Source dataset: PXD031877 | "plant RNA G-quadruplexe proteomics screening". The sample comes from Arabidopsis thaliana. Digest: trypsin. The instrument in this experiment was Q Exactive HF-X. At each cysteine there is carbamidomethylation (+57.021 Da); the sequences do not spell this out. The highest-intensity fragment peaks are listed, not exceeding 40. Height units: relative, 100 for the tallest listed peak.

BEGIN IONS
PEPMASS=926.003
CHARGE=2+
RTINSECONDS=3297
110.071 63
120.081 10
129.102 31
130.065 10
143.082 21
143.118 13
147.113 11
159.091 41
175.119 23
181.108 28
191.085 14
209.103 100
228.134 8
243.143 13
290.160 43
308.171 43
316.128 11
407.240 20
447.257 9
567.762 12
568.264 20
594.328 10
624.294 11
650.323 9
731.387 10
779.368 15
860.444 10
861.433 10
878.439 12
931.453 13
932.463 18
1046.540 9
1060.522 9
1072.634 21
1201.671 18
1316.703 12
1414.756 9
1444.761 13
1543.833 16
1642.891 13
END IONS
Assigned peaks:
  175.119 y1
  1072.634 y8
  1201.671 y9
  1316.703 y10
  1444.761 y11
  1543.833 y12
  1642.891 y13
  209.103 b2
  308.171 b3
  407.240 b4
  650.323 b6
  779.368 b7
  290.160 b3-H2O
  181.108 a2
  228.134 int VQ
  110.071 H immonium
  120.081 F immonium
  159.091 W immonium
Likeliest peptide: HAVVQDEPLWIIFQR
Conf.: very high, 99%
Mods: none
Chemical formula: C87H131N23O22
Explained intensity: 64%
Cleavages seen: 7 of 14
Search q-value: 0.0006
Observed mass: 1849.991 Da
Probable co-eluting peptide: SMGGKEDLIWELLNQAQEHFGKDK/3 at m/z 925.13, with y1 147.113, y4 447.257, y5 594.328, y6 731.387, b9 931.453